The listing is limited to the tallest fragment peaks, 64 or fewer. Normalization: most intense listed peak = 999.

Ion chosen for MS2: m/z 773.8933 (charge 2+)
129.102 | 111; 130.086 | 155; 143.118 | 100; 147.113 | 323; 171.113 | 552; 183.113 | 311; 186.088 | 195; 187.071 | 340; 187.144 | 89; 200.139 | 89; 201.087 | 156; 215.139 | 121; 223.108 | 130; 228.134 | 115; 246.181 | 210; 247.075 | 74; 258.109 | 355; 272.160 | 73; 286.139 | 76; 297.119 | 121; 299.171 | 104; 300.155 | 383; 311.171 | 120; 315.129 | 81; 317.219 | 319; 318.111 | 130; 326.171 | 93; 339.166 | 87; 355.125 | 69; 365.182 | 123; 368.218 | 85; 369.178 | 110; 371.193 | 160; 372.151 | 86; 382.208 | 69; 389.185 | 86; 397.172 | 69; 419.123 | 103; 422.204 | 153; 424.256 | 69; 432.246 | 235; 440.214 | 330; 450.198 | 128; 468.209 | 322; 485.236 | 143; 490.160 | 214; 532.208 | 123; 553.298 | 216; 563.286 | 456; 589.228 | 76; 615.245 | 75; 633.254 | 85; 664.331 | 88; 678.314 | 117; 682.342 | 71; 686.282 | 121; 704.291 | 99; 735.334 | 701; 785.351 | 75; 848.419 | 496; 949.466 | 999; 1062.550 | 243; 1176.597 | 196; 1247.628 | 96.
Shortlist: none found
Neutral mass: 1545.772 Da

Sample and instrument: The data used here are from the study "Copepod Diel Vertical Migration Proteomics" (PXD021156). Sample: Pleuromamma xiphias. The sample: material: whole body (single copepod); setting: open ocean, subtropical Atlantic, plankton tow. Cleavage enzyme: trypsin. The measurements used Q Exactive as the mass spectrometer and HCD for fragmentation.